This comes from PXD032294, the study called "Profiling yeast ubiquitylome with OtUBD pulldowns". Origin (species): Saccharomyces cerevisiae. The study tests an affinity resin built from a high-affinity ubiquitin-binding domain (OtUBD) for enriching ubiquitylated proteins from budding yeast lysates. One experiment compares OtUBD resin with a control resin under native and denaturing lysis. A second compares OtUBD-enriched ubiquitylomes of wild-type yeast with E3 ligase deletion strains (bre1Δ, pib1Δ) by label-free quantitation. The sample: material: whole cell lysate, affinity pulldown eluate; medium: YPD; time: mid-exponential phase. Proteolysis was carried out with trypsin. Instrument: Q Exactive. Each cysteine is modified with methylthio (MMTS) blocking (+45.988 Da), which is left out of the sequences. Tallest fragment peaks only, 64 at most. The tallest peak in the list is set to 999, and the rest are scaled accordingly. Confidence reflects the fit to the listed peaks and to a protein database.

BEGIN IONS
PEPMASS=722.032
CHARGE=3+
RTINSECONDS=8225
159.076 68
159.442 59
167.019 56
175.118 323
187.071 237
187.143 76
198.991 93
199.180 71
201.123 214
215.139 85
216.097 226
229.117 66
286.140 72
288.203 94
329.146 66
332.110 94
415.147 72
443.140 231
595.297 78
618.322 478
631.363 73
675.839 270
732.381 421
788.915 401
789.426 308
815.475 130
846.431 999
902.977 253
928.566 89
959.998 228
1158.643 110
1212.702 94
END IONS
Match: GSTNIDILDLEELREYQR (90%)
Mods: none; Formula: C92H150N26O34; Theoretical neutral mass: 2163.0808 Da; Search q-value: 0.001; Organism: Saccharomyces cerevisiae
Ions assigned: 846.431 is y13 2+, 618.322 is y9 2+, 732.381 is y11 2+, 788.915 is y12 2+, 175.118 is y1, 675.839 is y10 2+, 902.977 is y14 2+, 959.998 is y15 2+, 216.097 is int. TN, 201.123 is int. ID-CO, 229.117 is int. ID